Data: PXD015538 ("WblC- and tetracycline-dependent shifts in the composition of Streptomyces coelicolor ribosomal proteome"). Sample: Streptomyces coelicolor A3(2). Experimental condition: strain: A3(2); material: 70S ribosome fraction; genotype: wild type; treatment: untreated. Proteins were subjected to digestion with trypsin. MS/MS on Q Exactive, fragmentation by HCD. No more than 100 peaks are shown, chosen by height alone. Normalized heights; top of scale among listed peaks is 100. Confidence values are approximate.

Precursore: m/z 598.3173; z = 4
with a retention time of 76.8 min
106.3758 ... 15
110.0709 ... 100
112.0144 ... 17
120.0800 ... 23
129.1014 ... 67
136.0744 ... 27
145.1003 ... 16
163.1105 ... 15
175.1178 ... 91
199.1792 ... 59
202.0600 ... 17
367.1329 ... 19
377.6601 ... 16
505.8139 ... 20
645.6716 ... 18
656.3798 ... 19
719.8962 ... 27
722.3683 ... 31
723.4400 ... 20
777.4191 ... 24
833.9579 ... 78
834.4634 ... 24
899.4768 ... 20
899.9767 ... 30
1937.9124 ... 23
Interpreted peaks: [(175.1178, "y1 +R"), (656.3798, "y6"), (505.8139, "y9²⁺ +RVV"), (719.8962, "y13²⁺"), (777.4191, "y14²⁺ +D"), (833.9579, "y15²⁺ +L"), (899.4768, "y16²⁺ +M"), (645.6716, "y17³⁺ +H"), (199.1792, "a2"), (367.1329, "internal DNH"), (110.0709, "immonium H"), (834.4634, "y15²⁺ iso1"), (899.9767, "y16²⁺ iso1")]
Leading candidate: LIDNHMLDEAIDRVVAGPQKR, 0.90
Mods: none
Formula: C102H172N32O32S
Theoretical neutral mass: 2389.2536 Da
Error: -5.6 ppm
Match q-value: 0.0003
Protein's organism: Streptomyces coelicolor